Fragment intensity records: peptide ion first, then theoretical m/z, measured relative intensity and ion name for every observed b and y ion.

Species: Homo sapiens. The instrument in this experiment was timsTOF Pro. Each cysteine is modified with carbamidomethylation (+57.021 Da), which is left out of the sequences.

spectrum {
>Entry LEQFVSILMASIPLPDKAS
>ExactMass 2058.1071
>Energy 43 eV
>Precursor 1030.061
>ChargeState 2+
| mz | norm. int. | Annotation |
| ---: | ---: | ---: |
| 243.134 | 0.11 | b2 |
| 305.182 | 0.24 | y3 |
| 371.193 | 0.43 | b3 |
| 420.209 | 0.35 | y4 |
| 517.262 | 0.60 | y5 |
| 518.261 | 0.41 | b4 |
| 617.329 | 0.33 | b5 |
| 630.346 | 0.25 | y6 |
| 704.361 | 0.35 | b6 |
| 727.398 | 1.00 | y7 |
| 817.445 | 0.28 | b7 |
| 840.483 | 0.09 | y8 |
| 927.515 | 0.26 | y9 |
| 930.529 | 0.04 | b8 |
| 998.552 | 0.27 | y10 |
| 1061.570 | 0.29 | b9 |
| 1129.592 | 0.15 | y11 |
| 1132.607 | 0.19 | b10 |
| 1219.639 | 0.15 | b11 |
| 1242.676 | 0.28 | y12 |
| 1332.723 | 0.19 | b12 |
| 1355.760 | 0.04 | y13 |
| 1442.792 | 0.11 | y14 |
| 1541.861 | 0.04 | y15 |
| 1542.860 | 0.34 | b14 |
| 1688.929 | 0.14 | y16 |
}

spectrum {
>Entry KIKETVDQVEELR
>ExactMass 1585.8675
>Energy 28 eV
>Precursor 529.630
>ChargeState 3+
| mz | norm. int. | Annotation |
| ---: | ---: | ---: |
| 242.186 | 0.41 | b2 |
| 387.211 | 0.79 | y6(2+) |
| 417.246 | 0.65 | y3 |
| 521.301 | 1.00 | b9(2+) |
| 546.288 | 0.58 | y4 |
| 673.352 | 0.47 | y11(2+) |
| 729.894 | 0.66 | y12(2+) |
}

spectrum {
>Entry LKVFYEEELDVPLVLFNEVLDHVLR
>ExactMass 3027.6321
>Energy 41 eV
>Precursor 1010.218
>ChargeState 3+
| mz | norm. int. | Annotation |
| ---: | ---: | ---: |
| 341.255 | 0.73 | b3 |
| 387.271 | 0.69 | y3 |
| 488.323 | 0.33 | b4 |
| 524.330 | 0.48 | y4 |
| 547.801 | 0.21 | y9(2+) |
| 621.336 | 0.47 | y10(2+) |
| 633.816 | 0.51 | b10(2+) |
| 639.357 | 0.42 | y5 |
| 651.386 | 0.22 | b5 |
| 683.350 | 0.21 | b11(2+) |
| 731.877 | 1.00 | b12(2+) |
| 752.441 | 0.39 | y6 |
| 780.429 | 0.21 | b6 |
| 788.419 | 0.38 | b13(2+) |
| 832.480 | 0.64 | y14(2+) |
| 851.510 | 0.59 | y7 |
| 882.014 | 0.59 | y15(2+) |
| 894.495 | 0.13 | b15(2+) |
| 909.472 | 0.11 | b7 |
| 939.528 | 0.25 | y16(2+) |
| 1060.591 | 0.31 | y18(2+) |
| 1094.595 | 0.47 | y9 |
| 1125.112 | 0.54 | y19(2+) |
| 1139.106 | 0.99 | b19(2+) |
| 1151.598 | 0.45 | b9 |
| 1189.634 | 0.21 | y20(2+) |
| 1241.664 | 0.59 | y10 |
| 1266.625 | 0.09 | b10 |
| 1271.165 | 0.59 | y21(2+) |
| 1344.700 | 0.21 | y22(2+) |
| 1354.748 | 0.13 | y11 |
| 1365.694 | 0.09 | b11 |
| 1394.234 | 0.11 | y23(2+) |
| 1663.953 | 0.49 | y14 |
}

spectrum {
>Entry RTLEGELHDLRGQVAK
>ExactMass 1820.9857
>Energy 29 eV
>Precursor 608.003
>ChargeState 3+
| mz | norm. int. | Annotation |
| ---: | ---: | ---: |
| 386.245 | 0.74 | y7(2+) |
| 468.749 | 0.75 | b8(2+) |
| 500.283 | 0.40 | b4 |
| 512.288 | 0.49 | y9(2+) |
| 526.262 | 0.90 | b9(2+) |
| 557.304 | 1.00 | b5 |
| 686.347 | 0.10 | b6 |
| 689.365 | 0.27 | b12(2+) |
| 726.384 | 0.35 | y13(2+) |
| 753.395 | 0.34 | b13(2+) |
| 771.484 | 0.23 | y7 |
| 838.447 | 0.45 | b15(2+) |
| 886.510 | 0.54 | y8 |
| 1051.517 | 0.45 | b9 |
}

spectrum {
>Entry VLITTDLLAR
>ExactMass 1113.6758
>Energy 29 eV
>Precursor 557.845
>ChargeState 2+
| mz | norm. int. | Annotation |
| ---: | ---: | ---: |
| 213.160 | 0.25 | b2 |
| 326.244 | 0.12 | b3 |
| 359.240 | 0.17 | y3 |
| 427.292 | 0.10 | b4 |
| 472.324 | 0.33 | y4 |
| 528.339 | 0.06 | b5 |
| 587.351 | 0.19 | y5 |
| 643.366 | 0.13 | b6 |
| 688.399 | 0.67 | y6 |
| 789.446 | 1.00 | y7 |
| 902.531 | 0.79 | y8 |
| 1015.615 | 0.06 | y9 |
}

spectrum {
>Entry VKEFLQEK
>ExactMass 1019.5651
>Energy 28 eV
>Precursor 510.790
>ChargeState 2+
| mz | norm. int. | Annotation |
| ---: | ---: | ---: |
| 404.214 | 0.72 | y3 |
| 517.298 | 0.52 | y4 |
| 664.366 | 0.93 | y5 |
| 793.409 | 1.00 | y6 |
| 921.504 | 0.24 | y7 |
}

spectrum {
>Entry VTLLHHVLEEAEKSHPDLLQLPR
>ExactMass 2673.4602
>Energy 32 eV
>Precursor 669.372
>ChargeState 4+
| mz | norm. int. | Annotation |
| ---: | ---: | ---: |
| 272.172 | 0.53 | y2 |
| 457.285 | 0.59 | b8(2+) |
| 476.285 | 0.60 | y8(2+) |
| 513.314 | 0.50 | y4 |
| 521.806 | 0.81 | b9(2+) |
| 586.327 | 0.27 | b10(2+) |
| 588.330 | 0.82 | y10(2+) |
| 626.398 | 0.48 | y5 |
| 652.378 | 0.66 | y11(2+) |
| 701.409 | 0.94 | b6 |
| 739.482 | 0.20 | y6 |
| 750.414 | 0.72 | b13(2+) |
| 752.418 | 0.10 | y13(2+) |
| 800.478 | 0.63 | b7 |
| 854.509 | 0.63 | y7 |
| 881.460 | 0.67 | y15(2+) |
| 938.002 | 0.57 | y16(2+) |
| 951.562 | 0.37 | y8 |
| 987.536 | 1.00 | y17(2+) |
| 1088.621 | 0.10 | y9 |
| 1171.647 | 0.10 | b10 |
| 1175.653 | 0.10 | y10 |
}

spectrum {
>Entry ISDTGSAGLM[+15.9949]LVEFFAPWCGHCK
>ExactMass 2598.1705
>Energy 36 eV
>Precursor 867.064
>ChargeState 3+
| mz | norm. int. | Annotation |
| ---: | ---: | ---: |
| 307.143 | 0.82 | y2 |
| 316.150 | 0.36 | b3 |
| 331.131 | 0.27 | y5(2+) |
| 417.198 | 0.59 | b4 |
| 444.202 | 0.70 | y3 |
| 474.219 | 0.23 | b5 |
| 501.224 | 0.75 | y4 |
| 561.251 | 0.53 | b6 |
| 632.289 | 1.00 | b7 |
| 655.284 | 0.31 | y10(2+) |
| 661.254 | 0.50 | y5 |
| 689.310 | 0.10 | b8 |
| 719.805 | 0.38 | y11(2+) |
| 769.339 | 0.39 | y12(2+) |
| 802.394 | 0.36 | b9 |
| 944.387 | 0.44 | y7 |
| 1015.424 | 0.22 | y8 |
| 1227.040 | 0.53 | b22(2+) |
| 1243.551 | 0.50 | y22(2+) |
| 1309.561 | 0.43 | y10 |
| 1438.603 | 0.31 | y11 |
}

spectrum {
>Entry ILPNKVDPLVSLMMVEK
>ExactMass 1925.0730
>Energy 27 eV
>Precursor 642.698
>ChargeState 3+
| mz | norm. int. | Annotation |
| ---: | ---: | ---: |
| 276.155 | 0.44 | y2 |
| 375.224 | 0.33 | y3 |
| 419.214 | 0.39 | y7(2+) |
| 439.261 | 0.79 | b8(2+) |
| 468.748 | 0.62 | y8(2+) |
| 495.803 | 0.59 | b9(2+) |
| 506.264 | 0.44 | y4 |
| 573.817 | 0.38 | y10(2+) |
| 637.305 | 0.66 | y5 |
| 750.389 | 0.11 | y6 |
| 780.461 | 0.29 | b7 |
| 837.421 | 0.56 | y7 |
| 850.460 | 1.00 | y15(2+) |
| 877.514 | 0.09 | b8 |
| 936.489 | 0.18 | y8 |
| 990.598 | 0.17 | b9 |
| 1049.573 | 0.29 | y9 |
| 1089.667 | 0.56 | b10 |
| 1146.626 | 0.34 | y10 |
| 1261.653 | 0.24 | y11 |
| 1360.721 | 0.08 | y12 |
}

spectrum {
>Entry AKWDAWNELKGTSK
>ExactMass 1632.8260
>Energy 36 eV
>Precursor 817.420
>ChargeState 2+
| mz | norm. int. | Annotation |
| ---: | ---: | ---: |
| 234.145 | 0.53 | y2 |
| 392.214 | 0.80 | y4 |
| 501.246 | 0.51 | b4 |
| 520.309 | 1.00 | y5 |
| 572.283 | 1.00 | b5 |
| 1062.558 | 0.22 | y9 |
| 1133.595 | 0.89 | y10 |
| 1242.627 | 0.20 | b10 |
| 1248.622 | 0.71 | y11 |
| 1434.701 | 0.67 | y12 |
}